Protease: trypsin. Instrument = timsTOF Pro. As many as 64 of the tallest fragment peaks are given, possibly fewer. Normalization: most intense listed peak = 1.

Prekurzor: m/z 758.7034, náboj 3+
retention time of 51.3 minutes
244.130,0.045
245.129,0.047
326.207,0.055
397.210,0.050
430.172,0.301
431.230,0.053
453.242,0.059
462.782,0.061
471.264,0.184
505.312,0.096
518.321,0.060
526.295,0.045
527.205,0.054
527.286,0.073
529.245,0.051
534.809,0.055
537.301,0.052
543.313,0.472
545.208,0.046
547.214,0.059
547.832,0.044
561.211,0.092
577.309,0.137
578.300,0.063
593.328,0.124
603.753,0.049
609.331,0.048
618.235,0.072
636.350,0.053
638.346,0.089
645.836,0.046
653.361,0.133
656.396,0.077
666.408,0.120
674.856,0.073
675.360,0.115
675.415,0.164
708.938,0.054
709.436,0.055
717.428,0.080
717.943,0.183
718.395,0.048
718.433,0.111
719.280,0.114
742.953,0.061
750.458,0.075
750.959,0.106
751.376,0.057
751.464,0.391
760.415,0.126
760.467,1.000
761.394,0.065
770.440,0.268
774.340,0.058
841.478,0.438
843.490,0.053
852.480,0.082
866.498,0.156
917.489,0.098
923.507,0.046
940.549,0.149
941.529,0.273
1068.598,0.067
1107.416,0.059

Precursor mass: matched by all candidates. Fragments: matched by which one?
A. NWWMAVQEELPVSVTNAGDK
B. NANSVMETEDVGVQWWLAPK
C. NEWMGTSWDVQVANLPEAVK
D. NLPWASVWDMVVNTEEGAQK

C - NEWMGTSWDVQVANLPEAVK. In terms of matched b and y ions, the counts are 0 for A, 0 for B, 12 for C and 0 for D.

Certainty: 99%
Annotation: y(5) (543.313) | y(6) (656.396) | y(7) (770.440) | y(8) (841.478) | y(9) (940.549) | y(10) (1068.598) | y(10)++ (534.809) | b(3) (430.172) | b(4) (561.211) | b(5) (618.235) | b(6) (719.280) | b(9) (1107.416) | internal PEAV (397.210)